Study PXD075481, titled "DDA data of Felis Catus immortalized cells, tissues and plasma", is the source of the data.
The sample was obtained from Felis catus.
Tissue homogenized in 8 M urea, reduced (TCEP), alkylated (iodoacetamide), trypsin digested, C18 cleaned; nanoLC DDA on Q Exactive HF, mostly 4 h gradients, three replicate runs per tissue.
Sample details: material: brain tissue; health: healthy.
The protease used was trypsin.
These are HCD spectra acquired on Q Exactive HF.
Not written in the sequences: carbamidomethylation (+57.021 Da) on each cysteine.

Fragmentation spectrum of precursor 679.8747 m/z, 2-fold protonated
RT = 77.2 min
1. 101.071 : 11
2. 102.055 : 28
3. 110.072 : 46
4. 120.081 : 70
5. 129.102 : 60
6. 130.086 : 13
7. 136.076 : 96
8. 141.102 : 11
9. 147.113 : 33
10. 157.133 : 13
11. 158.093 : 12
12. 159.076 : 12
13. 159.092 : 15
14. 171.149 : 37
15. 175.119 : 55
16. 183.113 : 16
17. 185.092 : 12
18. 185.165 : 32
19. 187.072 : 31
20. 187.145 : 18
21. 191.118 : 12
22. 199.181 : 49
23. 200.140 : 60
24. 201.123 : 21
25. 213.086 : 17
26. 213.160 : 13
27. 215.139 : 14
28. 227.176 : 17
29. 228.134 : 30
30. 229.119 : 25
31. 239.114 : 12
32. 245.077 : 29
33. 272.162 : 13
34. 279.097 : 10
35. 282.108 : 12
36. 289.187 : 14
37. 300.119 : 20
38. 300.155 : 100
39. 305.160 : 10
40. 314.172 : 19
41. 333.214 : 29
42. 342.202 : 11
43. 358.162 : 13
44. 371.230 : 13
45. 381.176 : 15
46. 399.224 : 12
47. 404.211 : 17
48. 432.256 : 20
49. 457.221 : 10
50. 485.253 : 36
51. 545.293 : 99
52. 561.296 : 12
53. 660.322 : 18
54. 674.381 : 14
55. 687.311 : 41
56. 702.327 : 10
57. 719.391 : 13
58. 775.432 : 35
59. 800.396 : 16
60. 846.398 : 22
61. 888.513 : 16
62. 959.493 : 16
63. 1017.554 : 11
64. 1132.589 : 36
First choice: LLDELTLEGVTR (confident, 99%)
Chemical formula: C59H103N15O21
Precursor error: -7.7 ppm
Share of listed intensity explained: 19%
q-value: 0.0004
Taxon: Felis catus
Identified fragments:
1. 101.071 : 11 none
2. 102.055 : 28 Imm-E
3. 110.072 : 46 none
4. 120.081 : 70 none
5. 129.102 : 60 none
6. 130.086 : 13 none
7. 136.076 : 96 none
8. 141.102 : 11 none
9. 147.113 : 33 none
10. 157.133 : 13 none
11. 158.093 : 12 y1-NH3
12. 159.076 : 12 none
13. 159.092 : 15 none
14. 171.149 : 37 none
15. 175.119 : 55 y1
16. 183.113 : 16 none
17. 185.092 : 12 none
18. 185.165 : 32 none
19. 187.072 : 31 none
20. 187.145 : 18 none
21. 191.118 : 12 none
22. 199.181 : 49 a2
23. 200.140 : 60 none
24. 201.123 : 21 none
25. 213.086 : 17 none
26. 213.160 : 13 none
27. 215.139 : 14 none
28. 227.176 : 17 b2
29. 228.134 : 30 none
30. 229.119 : 25 none
31. 239.114 : 12 none
32. 245.077 : 29 none
33. 272.162 : 13 none
34. 279.097 : 10 none
35. 282.108 : 12 none
36. 289.187 : 14 none
37. 300.119 : 20 none
38. 300.155 : 100 none
39. 305.160 : 10 none
40. 314.172 : 19 none
41. 333.214 : 29 none
42. 342.202 : 11 b3
43. 358.162 : 13 none
44. 371.230 : 13 none
45. 381.176 : 15 none
46. 399.224 : 12 none
47. 404.211 : 17 none
48. 432.256 : 20 y4
49. 457.221 : 10 none
50. 485.253 : 36 none
51. 545.293 : 99 none
52. 561.296 : 12 y5
53. 660.322 : 18 none
54. 674.381 : 14 y6
55. 687.311 : 41 none
56. 702.327 : 10 none
57. 719.391 : 13 none
58. 775.432 : 35 y7
59. 800.396 : 16 none
60. 846.398 : 22 none
61. 888.513 : 16 y8
62. 959.493 : 16 none
63. 1017.554 : 11 y9
64. 1132.589 : 36 y10
Apparently also in the isolation window: AFTHTAQYDEAISDYFR (3+, m/z 678.98): 457.221 -> b4 | 485.253 -> y3 | 687.311 -> y5 | 800.396 -> y6